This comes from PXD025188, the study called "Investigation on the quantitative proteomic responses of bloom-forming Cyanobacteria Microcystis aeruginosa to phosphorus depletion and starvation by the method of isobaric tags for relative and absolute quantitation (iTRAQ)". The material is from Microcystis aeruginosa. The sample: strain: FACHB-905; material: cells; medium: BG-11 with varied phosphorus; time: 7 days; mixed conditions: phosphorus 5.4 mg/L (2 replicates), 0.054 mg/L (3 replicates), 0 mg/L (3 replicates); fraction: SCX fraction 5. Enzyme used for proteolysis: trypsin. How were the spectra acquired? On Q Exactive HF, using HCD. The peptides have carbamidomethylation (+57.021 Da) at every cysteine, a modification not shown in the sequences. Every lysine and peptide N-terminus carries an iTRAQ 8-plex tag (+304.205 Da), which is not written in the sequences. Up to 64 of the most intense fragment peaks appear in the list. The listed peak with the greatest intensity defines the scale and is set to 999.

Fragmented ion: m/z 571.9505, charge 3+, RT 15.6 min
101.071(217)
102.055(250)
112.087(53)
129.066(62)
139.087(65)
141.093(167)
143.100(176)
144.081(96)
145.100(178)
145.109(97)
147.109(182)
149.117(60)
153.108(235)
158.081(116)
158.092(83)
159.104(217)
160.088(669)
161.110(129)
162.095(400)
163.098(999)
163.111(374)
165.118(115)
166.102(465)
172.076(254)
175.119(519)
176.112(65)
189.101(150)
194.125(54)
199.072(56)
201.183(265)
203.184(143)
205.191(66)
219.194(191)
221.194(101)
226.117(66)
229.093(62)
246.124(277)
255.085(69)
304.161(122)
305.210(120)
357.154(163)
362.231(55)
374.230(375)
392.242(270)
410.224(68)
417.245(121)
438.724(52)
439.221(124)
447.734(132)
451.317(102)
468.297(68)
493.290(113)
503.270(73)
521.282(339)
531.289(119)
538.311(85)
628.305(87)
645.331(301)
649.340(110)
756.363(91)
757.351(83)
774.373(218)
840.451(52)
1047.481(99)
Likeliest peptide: SEQGSFENNLER, 0.99
Modified residues: only the fixed ones
Monoisotopic mass: 1712.8272 Da
Matched intensity: 29%
Species: Microcystis aeruginosa
Observed mass: 1712.830 Da
Fragment annotation:
imm. Q: 101.07
imm. E: 102.06
imm. R-NH3: 112.09
y1-NH3: 158.09
y1: 175.12
y2: 304.16
cleaved tag: 305.21
b1: 392.24
y3: 417.25
a2: 493.29
b2: 521.28
y4: 531.29
y5-NH3: 628.31
y5: 645.33
b3: 649.34
y6-H2O: 756.36
y6-NH3: 757.35
y6: 774.37
y9-H2O: 1047.48